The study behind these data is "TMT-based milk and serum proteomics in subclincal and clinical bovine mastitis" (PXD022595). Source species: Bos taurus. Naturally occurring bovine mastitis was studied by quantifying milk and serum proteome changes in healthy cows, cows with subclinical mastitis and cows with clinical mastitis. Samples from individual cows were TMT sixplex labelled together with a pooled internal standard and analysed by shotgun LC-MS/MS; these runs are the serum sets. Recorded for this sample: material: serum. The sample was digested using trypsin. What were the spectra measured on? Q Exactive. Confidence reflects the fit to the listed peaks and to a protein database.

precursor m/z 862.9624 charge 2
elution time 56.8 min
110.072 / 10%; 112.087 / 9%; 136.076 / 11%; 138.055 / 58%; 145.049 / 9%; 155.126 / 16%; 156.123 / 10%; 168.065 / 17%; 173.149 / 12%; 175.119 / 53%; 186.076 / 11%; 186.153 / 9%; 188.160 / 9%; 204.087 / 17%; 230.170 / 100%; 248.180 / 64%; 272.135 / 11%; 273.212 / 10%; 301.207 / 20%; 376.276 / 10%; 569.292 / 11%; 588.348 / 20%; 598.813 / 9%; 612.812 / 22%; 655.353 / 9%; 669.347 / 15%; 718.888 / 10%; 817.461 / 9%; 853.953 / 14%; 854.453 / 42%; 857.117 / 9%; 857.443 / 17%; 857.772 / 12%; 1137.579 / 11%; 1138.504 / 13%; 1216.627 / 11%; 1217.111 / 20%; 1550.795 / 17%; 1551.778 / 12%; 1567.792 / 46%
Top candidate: [+229.1629]-K[+229.1629]C[+57.0215]C[+57.0215]TESLVNR
Conf.: 99%
Modified residues: a TMT 6/10/11-plex tag on the N-terminus, a TMT 6/10/11-plex tag on K1, carbamidomethylation on C2 and carbamidomethylation on C3; Mass error: -0.7 ppm; Bonds covered: 6 of 9; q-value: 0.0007; Neutral mass: 1723.910 Da; Order taken from the database: C2-E5
Annotated peaks:
112.09,immonium R-NH3
175.12,y(1)
230.17,tag ion
272.14,y(2)-NH3
569.29,b(5)++
588.35,y(5)
612.81,b(6)++
669.35,b(7)++
718.89,b(8)++
853.95,p-H2O++
854.45,p-NH3++
1137.58,b(5)
1138.50,y(9)
1550.80,b(9)